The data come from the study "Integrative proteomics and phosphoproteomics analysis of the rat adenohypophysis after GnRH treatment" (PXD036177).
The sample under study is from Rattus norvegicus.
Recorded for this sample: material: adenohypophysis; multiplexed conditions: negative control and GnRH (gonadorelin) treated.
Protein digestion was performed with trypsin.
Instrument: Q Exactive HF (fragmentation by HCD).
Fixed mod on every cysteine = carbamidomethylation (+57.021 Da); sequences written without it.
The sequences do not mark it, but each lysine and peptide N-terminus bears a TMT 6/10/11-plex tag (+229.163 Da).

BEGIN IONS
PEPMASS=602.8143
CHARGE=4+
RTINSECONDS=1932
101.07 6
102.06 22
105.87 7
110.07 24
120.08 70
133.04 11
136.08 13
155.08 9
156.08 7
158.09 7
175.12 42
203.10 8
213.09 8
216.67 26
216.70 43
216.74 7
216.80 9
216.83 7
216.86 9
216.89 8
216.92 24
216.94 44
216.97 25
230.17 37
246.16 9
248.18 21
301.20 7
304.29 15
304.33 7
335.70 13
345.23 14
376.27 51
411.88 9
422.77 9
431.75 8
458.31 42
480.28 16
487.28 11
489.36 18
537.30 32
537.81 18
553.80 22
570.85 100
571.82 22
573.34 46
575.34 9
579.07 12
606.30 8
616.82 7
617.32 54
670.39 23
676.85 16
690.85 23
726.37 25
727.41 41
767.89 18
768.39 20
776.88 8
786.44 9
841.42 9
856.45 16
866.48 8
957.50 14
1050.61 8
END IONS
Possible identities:
  AADKDNCFATEGPN[+0.9840]LVAR (confidence 0.99)
Modified residues: deamidation on N14; Share of listed intensity explained: 50%; Protein match: Albumin (Alb, P02770)
Annotation: 102.06 [imm. E], 120.08 [imm. F], 133.04 [imm. C(cam)], 155.08 [internal GP], 158.09 [y(1)-NH3], 175.12 [y(1)], 213.09 [internal PN[+0.9840]], 230.17 [cleaved tag], 246.16 [y(2)], 301.20 [b(1)], 335.70 [y(6)++], 345.23 [y(3)], 422.77 [b(4)++], 458.31 [y(4)], 480.28 [b(5)++], 487.28 [b(3)], 537.30 [b(6)++], 573.34 [y(5)], 617.32 [b(7)++], 670.39 [y(6)], 690.85 [b(8)++], 726.37 [b(9)++], 727.41 [y(7)], 767.89 [b(10)-H2O++], 768.39 [b(10)-NH3++], 841.42 [b(11)++], 856.45 [y(8)], 957.50 [y(9)]